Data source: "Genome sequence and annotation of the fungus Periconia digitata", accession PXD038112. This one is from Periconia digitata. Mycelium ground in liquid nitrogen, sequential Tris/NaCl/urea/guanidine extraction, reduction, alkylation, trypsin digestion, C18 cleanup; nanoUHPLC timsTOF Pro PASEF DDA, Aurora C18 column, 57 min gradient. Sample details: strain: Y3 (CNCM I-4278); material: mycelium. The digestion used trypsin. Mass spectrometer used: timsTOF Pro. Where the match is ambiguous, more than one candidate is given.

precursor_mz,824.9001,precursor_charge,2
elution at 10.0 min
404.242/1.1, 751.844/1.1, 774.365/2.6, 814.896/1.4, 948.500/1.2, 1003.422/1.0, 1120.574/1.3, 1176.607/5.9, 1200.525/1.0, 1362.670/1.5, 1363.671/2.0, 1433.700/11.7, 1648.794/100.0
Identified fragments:
- 404.242: y3
- 751.844: b15^2+
- 1003.422: b11
- 1176.607: y11
- 1362.670: y13
- 1363.671: y13 isotope
- 1433.700: y14
- 1648.794: parent
Best candidate: SQAGEGTATAEEIKEK [probable]
Mods: none
Calculated monoisotopic mass: 1647.7952 Da
Mass error: -5.8 ppm
Bonds covered: 6 of 15
Protein: Iron-sulfur cluster biogenesis chaperone, mitochondrial (PDIGIT_LOCUS10318, A0A9W4UK86)
Position in protein: 620-635
Residues whose order the peaks leave open: S1-Q2, G4-E5, G6-E11, E12-I13, K14-E15